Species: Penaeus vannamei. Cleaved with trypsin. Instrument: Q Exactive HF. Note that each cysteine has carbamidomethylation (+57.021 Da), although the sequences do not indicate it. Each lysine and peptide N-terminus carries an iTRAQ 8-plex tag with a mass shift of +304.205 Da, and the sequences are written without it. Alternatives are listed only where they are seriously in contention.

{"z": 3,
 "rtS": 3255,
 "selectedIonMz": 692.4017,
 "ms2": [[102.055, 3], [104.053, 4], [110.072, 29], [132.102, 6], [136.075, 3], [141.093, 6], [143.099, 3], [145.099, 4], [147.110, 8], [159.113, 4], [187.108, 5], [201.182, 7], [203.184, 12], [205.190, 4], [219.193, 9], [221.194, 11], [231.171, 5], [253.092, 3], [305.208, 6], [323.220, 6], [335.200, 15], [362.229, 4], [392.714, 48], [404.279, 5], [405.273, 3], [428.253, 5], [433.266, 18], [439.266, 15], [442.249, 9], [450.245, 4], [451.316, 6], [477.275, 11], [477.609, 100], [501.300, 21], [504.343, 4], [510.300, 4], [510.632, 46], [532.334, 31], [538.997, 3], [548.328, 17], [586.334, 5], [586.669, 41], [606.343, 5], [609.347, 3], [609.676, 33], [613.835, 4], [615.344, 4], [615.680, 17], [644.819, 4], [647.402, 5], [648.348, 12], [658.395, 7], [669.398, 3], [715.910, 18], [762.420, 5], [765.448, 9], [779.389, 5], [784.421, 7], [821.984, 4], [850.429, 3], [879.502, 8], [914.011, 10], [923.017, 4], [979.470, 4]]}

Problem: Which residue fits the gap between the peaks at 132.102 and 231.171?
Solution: Delta = 99.069; match: valine (V) (residue mass 99.068).

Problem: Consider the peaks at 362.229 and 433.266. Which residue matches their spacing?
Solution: Between the peaks lies a gap of 71.037, matching alanine (A), for which the residue mass is 71.037.

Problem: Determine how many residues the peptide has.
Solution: 14 residues.

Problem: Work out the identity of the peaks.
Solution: 132.10: y1; 231.17: y2; 362.23: b1; 433.27: b2; 532.33: b3; 669.40: b4; 335.20: b4^2; 784.42: b5; 392.71: b5^2; 442.25: b6^2; 658.40: b7^2; 715.91: b8^2; 765.45: b9^2; 821.98: b10^2; 879.50: b11^2; 923.02: b12^2; 914.01: b12-18^2; 405.27: a2; 504.34: a3; 647.40: int. DVK; 110.07: imm(H); 305.21: whole tag

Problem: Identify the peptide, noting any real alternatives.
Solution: GAVHDVKDVLDSVL (99%)

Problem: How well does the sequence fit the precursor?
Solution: We calculate m/z 692.4034, so the error is -2.5 ppm.

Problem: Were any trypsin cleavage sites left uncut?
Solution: 1, namely after K7.